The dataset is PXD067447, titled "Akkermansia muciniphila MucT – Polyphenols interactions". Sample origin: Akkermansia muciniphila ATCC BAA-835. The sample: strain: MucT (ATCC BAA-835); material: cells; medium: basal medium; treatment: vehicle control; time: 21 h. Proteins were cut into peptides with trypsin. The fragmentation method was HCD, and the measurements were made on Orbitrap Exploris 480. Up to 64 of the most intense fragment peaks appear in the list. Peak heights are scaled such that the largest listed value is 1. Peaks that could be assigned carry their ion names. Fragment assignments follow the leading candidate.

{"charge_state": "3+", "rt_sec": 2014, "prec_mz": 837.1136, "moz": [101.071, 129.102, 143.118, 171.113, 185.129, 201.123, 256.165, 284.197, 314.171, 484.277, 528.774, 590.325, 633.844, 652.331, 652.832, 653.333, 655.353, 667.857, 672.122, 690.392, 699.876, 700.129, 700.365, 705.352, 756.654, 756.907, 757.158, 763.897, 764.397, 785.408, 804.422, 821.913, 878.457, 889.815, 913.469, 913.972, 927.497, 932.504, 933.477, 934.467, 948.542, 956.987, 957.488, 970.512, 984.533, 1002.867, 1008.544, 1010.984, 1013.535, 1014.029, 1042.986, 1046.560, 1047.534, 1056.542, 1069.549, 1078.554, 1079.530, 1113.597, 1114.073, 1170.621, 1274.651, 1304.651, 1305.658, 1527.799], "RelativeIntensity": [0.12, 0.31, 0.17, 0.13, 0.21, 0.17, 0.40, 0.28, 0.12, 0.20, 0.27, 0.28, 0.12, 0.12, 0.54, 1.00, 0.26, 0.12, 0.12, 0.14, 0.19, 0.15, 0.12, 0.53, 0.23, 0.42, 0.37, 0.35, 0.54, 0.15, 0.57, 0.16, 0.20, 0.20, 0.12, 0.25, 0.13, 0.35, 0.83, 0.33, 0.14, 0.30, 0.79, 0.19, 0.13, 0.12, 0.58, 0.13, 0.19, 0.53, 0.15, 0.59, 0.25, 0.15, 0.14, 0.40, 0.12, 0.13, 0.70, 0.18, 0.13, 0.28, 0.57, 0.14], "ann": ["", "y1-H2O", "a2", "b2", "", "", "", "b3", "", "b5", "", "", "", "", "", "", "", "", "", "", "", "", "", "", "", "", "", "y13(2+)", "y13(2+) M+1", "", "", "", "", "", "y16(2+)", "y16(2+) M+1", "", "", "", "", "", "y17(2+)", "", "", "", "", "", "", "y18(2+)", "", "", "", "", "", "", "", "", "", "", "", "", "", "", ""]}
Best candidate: GLIAEISALDPEDKYGFAKKSEK
Conf.: 90%
Modifications: none | Formula: C113H181N27O37 | Calculated mass: 2508.3112 Da | Precursor mass error: +3.1 ppm | Bonds covered: 6 of 22 | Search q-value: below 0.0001 | Source protein: Thioredoxin domain (Amuc_1841, B2UN47) | Protein positions: 189-211 | Taxon: Akkermansia muciniphila | Residues the ladder does not order: G1-L2, A4-E5, A8-D10, P11-K23